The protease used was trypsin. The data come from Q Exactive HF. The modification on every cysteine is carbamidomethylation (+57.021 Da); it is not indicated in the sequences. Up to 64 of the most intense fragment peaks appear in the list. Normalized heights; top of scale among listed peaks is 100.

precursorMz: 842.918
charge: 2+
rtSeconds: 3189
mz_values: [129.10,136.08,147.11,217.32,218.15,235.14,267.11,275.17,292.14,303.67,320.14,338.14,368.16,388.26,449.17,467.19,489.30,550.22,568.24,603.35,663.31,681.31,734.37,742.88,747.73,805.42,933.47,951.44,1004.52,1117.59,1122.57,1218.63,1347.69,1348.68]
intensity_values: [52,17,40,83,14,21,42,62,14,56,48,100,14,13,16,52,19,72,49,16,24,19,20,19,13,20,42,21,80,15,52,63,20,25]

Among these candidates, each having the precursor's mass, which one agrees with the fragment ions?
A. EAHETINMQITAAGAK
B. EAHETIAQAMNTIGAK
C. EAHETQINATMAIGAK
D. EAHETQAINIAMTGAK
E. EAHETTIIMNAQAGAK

B.

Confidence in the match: 99%
Assigned peaks:
ion	m/z
b3	338.14
y10	1004.52
b5-H2O	550.22
y12	1218.63
y3	275.17
b4	467.19
y1-H2O	129.10
b5	568.24
b3-H2O	320.14
int HE	267.11
y9	933.47
y1	147.11
b6-H2O	663.31
b9	951.44
y8	805.42
y13	1347.69
y14-NH3^2+	734.37
y5	489.30
y14^2+	742.88
b6	681.31
y6	603.35
b4-H2O	449.17
y11	1117.59
y2	218.15
int HET	368.16
y4	388.26